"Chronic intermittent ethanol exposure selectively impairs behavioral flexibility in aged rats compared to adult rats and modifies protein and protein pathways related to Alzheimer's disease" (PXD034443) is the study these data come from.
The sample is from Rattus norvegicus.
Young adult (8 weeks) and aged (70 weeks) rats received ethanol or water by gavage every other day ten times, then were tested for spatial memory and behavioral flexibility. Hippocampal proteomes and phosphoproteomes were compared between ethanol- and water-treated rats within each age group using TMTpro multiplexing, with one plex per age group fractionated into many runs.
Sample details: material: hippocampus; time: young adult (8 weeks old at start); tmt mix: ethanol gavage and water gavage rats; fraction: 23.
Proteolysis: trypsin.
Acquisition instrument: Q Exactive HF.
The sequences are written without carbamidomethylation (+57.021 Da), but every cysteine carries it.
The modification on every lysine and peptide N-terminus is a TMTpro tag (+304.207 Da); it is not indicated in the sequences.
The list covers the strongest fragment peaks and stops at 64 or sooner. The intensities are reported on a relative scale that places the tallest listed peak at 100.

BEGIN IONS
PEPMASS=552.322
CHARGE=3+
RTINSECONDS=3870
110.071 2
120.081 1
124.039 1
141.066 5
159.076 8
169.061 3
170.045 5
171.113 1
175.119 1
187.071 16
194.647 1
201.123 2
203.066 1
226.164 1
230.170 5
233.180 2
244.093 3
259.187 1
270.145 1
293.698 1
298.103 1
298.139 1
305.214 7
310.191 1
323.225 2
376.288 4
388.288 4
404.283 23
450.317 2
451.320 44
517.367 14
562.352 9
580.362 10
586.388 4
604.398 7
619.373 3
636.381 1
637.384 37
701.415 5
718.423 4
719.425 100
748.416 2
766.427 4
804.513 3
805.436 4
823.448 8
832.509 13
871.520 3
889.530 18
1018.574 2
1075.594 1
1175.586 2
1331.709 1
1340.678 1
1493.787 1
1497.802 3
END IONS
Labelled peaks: 451.32 is y(1) +K, 226.16 is y(1) 2+, 580.36 is y(2) +E, 637.38 is y(3) +G, 766.43 is y(4) +E, 823.45 is y(5) +G, 404.28 is b(1) +V, 517.37 is b(2) +L, 604.40 is b(3) +S, 719.43 is b(4) +D, 832.51 is b(5) +L, 889.53 is b(6) +G, 1018.57 is b(7) +E, 1075.59 is b(8) +G, 562.35 is y(2)-H2O, 619.37 is y(3)-H2O, 310.19 is y(3)-H2O 2+, 748.42 is y(4)-H2O, 805.44 is y(5)-H2O, 586.39 is b(3)-H2O, 701.42 is b(4)-H2O, 871.52 is b(6)-H2O, 376.29 is a(1), 804.51 is a(5), 159.08 is int GE-CO, 169.06 is int GE-H2O, 171.11 is int LG, 187.07 is int GE, 201.12 is int LS, 203.07 is int SD, 244.09 is int GEG, 305.21 is whole tag
Proposed peptides: {"VLSDLGEGEK": 0.99}
Formula: C60[13C]14H125N13[15N]4O24
Explained intensity: 87%
Precursor neutral mass: 1653.944 Da
Stretches of unproven order: none